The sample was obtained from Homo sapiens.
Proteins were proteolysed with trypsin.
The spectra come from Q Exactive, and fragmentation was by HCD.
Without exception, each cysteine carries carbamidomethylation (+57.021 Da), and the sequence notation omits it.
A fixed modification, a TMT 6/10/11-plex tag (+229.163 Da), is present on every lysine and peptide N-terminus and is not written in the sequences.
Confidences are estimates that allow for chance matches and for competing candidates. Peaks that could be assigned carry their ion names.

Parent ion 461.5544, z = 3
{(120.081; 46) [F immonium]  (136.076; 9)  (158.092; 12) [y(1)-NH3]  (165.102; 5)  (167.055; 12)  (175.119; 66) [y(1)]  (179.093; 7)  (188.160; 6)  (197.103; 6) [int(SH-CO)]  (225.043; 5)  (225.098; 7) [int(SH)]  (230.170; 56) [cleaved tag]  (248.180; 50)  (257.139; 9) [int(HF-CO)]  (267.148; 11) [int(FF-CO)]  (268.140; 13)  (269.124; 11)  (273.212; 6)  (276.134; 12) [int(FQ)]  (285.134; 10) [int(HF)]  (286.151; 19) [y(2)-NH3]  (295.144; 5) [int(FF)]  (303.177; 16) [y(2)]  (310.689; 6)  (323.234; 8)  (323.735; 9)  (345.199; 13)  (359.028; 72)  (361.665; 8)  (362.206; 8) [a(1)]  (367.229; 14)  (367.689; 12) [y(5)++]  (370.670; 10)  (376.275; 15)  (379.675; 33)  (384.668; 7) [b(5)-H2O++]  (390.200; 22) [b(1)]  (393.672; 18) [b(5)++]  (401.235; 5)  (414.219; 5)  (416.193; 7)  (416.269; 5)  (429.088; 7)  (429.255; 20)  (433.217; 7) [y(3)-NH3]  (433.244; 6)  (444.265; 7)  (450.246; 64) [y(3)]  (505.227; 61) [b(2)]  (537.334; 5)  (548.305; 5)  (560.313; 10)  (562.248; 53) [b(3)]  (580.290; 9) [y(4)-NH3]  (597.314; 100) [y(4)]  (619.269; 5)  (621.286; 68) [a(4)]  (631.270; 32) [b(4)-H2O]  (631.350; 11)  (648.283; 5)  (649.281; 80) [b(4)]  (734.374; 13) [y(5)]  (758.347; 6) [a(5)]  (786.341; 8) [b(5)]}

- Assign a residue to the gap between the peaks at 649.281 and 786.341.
  gap=137.060; residue=histidine (H); residue mass=137.059

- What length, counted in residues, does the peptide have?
  Residues: 9.

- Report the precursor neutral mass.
  1381.641 Da, i.e. (m/z − 1.00728) × 3.

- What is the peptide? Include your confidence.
  1) CDGSHFFQR	99%

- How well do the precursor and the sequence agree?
  The mass error is +1.0 ppm, as the calculated m/z is 461.5539.